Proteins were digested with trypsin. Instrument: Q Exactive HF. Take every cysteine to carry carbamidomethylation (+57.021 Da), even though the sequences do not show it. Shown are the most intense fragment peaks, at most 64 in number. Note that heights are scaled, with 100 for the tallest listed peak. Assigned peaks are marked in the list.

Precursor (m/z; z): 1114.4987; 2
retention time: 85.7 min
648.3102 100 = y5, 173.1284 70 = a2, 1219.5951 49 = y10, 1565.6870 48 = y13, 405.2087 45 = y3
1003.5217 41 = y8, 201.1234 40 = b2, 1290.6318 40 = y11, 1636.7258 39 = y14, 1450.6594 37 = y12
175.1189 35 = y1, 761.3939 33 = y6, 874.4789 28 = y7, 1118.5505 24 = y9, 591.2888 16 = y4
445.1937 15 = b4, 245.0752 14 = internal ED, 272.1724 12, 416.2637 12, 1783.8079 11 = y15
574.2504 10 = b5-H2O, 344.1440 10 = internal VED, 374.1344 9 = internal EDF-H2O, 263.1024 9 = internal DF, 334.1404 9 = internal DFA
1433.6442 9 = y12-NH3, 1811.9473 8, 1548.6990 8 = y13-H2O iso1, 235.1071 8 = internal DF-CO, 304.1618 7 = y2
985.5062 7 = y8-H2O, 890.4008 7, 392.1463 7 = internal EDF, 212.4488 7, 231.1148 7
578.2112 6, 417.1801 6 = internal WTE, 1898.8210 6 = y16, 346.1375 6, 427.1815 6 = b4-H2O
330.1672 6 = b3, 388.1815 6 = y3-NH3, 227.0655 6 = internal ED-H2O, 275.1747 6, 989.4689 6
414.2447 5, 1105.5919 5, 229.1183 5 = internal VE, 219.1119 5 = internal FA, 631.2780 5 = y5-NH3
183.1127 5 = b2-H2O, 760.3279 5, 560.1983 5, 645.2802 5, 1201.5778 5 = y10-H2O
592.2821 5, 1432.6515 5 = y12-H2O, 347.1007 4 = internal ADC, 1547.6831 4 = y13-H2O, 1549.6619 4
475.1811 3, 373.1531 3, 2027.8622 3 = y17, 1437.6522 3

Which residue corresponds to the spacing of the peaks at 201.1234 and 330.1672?
They sit 129.0438 apart, and that matches glutamate (E) (residue mass 129.0426).

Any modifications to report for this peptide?
No, none to report.

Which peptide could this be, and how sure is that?
1. TVEDFADCATDELIGWTER: very strong, 99%

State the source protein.
Transcription termination/antitermination protein NusA (nusA, A0A1I7NTK1, Hyphomicrobium facile), residues 462 to 480.

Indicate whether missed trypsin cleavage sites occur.
The peptide contains none.